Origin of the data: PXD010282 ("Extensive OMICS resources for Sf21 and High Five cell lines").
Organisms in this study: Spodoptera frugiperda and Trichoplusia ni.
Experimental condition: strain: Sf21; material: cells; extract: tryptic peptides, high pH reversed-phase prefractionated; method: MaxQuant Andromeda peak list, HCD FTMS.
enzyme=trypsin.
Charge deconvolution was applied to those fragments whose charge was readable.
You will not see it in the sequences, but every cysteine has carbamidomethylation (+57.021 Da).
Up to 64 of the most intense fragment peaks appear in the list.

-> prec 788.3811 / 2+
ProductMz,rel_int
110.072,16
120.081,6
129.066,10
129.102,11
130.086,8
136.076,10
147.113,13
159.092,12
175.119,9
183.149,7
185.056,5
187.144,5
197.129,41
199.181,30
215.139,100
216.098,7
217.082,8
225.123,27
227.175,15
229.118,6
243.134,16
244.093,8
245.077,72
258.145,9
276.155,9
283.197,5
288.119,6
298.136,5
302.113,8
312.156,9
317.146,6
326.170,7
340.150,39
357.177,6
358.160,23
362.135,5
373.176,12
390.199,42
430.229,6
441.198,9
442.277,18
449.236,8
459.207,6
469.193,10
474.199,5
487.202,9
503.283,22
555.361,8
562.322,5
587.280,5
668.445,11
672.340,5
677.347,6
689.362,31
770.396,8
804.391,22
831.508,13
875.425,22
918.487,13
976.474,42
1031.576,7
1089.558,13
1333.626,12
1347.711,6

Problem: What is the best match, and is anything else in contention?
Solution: EIDELTADWLNEK
Confidence: 99%

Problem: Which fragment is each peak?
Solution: {"215.139": "a2", "245.077": "internal DE", "976.474": "y8", "390.199": "y3", "340.150": "b3-H2O", "689.362": "y5", "225.123": "b2-H2O", "358.160": "b3", "503.283": "y4", "804.391": "y6", "875.425": "y7", "243.134": "b2", "147.113": "y1", "1089.558": "y9", "159.092": "imm W", "1333.626": "y11", "129.102": "y1-H2O", "469.193": "b4-H2O", "487.202": "b4", "258.145": "y2-H2O", "276.155": "y2", "217.082": "internal DE-CO", "244.093": "internal NE", "302.113": "internal DW", "130.086": "y1-NH3", "216.098": "internal NE-CO", "288.119": "internal TAD", "459.207": "a4", "357.177": "internal LNE", "229.118": "internal ID", "474.199": "internal TADW", "672.340": "y5-NH3"}

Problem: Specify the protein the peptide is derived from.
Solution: Glia maturation factor beta (LOC118280512, A0A2H1VRU8, Spodoptera frugiperda), residues 126 to 138; the same sequence is also encoded elsewhere (other genes: 1).

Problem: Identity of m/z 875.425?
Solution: m/z 875.425 represents y7, namely the last 7 residues (ADWLNEK), charge 1+.